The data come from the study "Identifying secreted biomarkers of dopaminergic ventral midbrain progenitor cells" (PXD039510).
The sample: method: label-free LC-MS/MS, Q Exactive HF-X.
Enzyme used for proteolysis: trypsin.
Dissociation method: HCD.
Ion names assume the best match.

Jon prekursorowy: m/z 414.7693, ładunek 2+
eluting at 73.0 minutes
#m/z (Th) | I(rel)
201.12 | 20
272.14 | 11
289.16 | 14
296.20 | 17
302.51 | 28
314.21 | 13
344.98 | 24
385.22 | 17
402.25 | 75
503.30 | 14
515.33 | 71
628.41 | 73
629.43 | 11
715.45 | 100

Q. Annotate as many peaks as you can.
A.
mz,ion
289.16,y2
402.25,y3
515.33,y4
628.41,y5
715.45,y6
201.12,b2
314.21,b3
272.14,y2-NH3
385.22,y3-NH3
296.20,b3-H2O

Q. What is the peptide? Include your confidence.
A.
* LSLILNR (confidence 0.98)

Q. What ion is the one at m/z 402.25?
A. The signal at m/z 402.25 is annotated y3: the last 3 residues (LNR), charge 1+.

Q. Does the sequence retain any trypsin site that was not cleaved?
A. Zero.